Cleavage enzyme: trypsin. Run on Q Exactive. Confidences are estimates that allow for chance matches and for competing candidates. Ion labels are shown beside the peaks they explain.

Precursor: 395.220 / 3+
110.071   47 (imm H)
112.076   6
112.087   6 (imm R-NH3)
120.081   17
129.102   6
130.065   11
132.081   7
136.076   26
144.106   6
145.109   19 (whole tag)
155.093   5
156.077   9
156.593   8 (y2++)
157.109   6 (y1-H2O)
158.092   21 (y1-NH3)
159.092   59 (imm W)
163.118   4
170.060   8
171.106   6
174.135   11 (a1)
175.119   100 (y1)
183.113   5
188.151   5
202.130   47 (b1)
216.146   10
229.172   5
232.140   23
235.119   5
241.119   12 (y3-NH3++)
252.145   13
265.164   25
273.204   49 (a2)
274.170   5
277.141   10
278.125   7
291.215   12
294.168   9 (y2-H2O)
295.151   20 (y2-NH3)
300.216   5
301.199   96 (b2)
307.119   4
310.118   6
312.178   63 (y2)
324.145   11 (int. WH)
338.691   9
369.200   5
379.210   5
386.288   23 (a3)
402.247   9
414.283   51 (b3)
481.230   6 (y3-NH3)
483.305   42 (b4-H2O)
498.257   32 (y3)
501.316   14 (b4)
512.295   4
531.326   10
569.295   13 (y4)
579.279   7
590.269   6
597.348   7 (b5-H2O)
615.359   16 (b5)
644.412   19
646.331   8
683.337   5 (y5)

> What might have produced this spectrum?
(+144.10)-GVLSNAWHR
Confidence: secure, 99%
Also possible: nothing close

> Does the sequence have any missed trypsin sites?
None were missed.

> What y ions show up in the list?
y1, y2, y3, y4 and y5.